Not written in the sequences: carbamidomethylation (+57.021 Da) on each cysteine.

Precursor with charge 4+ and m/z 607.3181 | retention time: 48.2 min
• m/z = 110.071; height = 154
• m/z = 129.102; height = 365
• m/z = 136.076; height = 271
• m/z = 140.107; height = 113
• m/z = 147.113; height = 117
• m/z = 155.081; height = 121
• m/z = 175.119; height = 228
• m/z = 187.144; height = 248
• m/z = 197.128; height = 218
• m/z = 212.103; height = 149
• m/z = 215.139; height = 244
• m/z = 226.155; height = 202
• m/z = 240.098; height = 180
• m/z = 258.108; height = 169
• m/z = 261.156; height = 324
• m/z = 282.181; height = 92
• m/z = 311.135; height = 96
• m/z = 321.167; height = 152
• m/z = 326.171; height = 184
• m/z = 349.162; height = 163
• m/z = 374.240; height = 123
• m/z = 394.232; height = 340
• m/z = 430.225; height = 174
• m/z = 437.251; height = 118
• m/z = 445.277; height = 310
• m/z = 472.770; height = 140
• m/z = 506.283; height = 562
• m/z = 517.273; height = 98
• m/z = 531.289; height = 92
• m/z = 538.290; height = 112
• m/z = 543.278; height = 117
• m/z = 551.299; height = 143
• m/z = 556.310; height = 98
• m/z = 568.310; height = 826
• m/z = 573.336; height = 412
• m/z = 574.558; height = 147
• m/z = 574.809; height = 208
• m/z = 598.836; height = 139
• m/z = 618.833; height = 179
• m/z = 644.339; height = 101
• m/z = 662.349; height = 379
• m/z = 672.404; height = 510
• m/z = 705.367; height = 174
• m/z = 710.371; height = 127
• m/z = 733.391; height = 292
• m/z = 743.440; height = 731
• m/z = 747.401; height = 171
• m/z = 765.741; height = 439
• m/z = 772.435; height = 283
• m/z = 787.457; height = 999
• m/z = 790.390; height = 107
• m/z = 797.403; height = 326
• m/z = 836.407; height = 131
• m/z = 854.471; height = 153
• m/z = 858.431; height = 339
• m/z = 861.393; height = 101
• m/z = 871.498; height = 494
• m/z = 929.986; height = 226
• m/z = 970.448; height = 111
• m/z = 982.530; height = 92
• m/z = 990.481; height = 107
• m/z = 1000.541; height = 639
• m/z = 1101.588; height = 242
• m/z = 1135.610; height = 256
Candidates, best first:
1) MPGGPKPGGGPGLSTPGGHPK[Propionyl]PPHR | strong, 90%
Mods: propionylation on K21
Monoisotopic mass: 2425.2437 Da
Matched intensity: 40%
Bond coverage: 12 of 24
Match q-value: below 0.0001
Protein match: Splicing factor, proline- and glutamine-rich (SFPQ, P23246)
Organism: Homo sapiens
Observed mass: 2425.243 Da
Explained peaks: imm H 110.07, y_1 175.12, PGG internal 212.10, PGGH internal 349.16, y_6^2 394.23, PGGPK internal 437.25, y_4 506.28, b_13-H2O^2 543.28, y_10^2 568.31, y_24^4 574.56, y_24^4 iso1 574.81, y_11^2 618.83, y_12^2 662.35, y_13-NH3^2 710.37, y_23^3 733.39, y_14^2 747.40, y_24^3 765.74, y_6 787.46, b_10 836.41, y_19^2 929.99, b_12 990.48, y_10 1135.61

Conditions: Organisms in this study: Escherichia coli and Homo sapiens. Sample details: strain: A549; material: cells; treatment: no fixation; dose: 1 mM labeling reagent; time: 30 min labeling; medium: Ham's F-12K with 10% FBS. Protease used: trypsin. Acquired on Orbitrap Eclipse with HCD.